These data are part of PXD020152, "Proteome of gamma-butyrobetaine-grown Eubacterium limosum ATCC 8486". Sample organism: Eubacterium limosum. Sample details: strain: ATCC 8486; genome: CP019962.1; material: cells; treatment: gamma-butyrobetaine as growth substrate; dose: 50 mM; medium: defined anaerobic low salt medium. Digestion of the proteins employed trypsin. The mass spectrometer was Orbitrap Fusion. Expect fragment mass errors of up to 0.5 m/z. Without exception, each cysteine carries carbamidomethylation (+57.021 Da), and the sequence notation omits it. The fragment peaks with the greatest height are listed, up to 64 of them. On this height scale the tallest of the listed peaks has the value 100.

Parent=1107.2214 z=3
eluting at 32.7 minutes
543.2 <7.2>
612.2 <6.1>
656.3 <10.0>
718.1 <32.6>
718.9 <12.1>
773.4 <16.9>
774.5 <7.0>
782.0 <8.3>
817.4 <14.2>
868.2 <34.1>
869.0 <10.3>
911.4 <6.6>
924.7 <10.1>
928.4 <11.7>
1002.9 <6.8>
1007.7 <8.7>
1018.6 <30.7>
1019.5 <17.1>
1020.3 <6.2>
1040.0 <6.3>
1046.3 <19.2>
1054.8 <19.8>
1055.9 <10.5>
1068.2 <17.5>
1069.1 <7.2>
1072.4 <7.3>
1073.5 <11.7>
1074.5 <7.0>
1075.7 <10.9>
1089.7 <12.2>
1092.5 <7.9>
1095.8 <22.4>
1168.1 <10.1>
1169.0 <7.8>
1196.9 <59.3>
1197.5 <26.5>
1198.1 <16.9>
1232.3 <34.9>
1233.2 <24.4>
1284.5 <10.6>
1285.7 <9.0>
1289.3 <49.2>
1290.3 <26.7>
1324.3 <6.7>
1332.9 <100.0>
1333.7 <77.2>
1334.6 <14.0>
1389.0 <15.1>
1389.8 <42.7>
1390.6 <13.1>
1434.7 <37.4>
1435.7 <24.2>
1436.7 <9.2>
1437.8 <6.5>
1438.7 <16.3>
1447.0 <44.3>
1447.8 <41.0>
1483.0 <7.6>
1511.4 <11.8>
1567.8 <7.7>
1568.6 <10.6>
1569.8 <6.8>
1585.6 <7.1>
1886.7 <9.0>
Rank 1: LADGADLSNAGEAVSTITAQPTYGGYHTIALNK
Confidence: 0.99
Mods: none
Molecular formula: C144H227N39O51
Calculated monoisotopic mass: 3318.6368 Da
Error: +1.7 ppm
Share of listed intensity explained: 51%
Peak assignments: 1073.5 is y10, 1434.7 is y13 +PTY, 718.1 is y13++, 782.0 is y14++ +Q, 817.4 is y15++ +A, 868.2 is y16++ +T, 924.7 is y17++ +I, 1018.6 is y19++ +ST, 1068.2 is y20++ +V, 1168.1 is y22++ +EA, 1196.9 is y23++ +G, 1232.3 is y24++ +A, 1289.3 is y25++ +N, 1332.9 is y26++ +S, 1447.0 is y28++ +DL, 1007.7 is y30+++ +GA, 1568.6 is y31++ +D, 543.2 is b6, 656.3 is b7 +L, 928.4 is b10 +SNA, 1284.5 is b14, 1585.6 is b17 +STI, 911.4 is b10-NH3, 1567.8 is b17-H2O, 1074.5 is y10 isotope, 1285.7 is b14 isotope, 1435.7 is y13 isotope